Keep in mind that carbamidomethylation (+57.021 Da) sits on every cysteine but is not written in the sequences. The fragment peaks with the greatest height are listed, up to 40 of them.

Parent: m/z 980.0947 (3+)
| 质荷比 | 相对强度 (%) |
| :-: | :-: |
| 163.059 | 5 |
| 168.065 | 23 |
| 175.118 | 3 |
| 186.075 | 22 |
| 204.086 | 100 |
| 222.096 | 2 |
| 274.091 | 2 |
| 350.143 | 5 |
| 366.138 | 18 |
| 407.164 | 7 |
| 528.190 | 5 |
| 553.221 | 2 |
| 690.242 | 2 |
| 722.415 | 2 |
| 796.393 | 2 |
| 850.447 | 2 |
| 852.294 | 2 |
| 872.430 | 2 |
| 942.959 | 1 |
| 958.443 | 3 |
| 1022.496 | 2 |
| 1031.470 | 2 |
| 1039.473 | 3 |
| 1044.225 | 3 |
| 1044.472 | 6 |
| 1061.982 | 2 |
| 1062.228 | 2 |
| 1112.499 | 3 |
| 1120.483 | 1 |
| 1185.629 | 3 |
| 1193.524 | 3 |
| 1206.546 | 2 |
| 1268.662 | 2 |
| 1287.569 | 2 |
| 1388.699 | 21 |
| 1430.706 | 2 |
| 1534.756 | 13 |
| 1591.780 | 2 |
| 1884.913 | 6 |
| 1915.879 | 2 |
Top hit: SYNVTSVLFR with an N-glycan of about 1753 Da, composition not settled
Match probability: 90%
Neutral mass: 2937.262 Da
Ion assignments: HexNAc-2H2O at 168.07, y1+ at 175.12, HexNAc-H2O at 186.08, HexNAc at 204.09, HexHexNAc at 366.14, Hex2HexNAc at 528.19, y6+ at 722.42, Y2++ at 796.39, Y4++ at 958.44, Y5++ at 1039.47, Y0+ at 1185.63, Y1+ at 1388.70, Y1+Fuc+ at 1534.76, Y2+ at 1591.78, Y4+ at 1915.88

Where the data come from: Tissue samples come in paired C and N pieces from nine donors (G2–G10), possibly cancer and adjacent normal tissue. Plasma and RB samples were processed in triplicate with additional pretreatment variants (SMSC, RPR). Peptides were generated by digestion with trypsin. Fragmentation = HCD.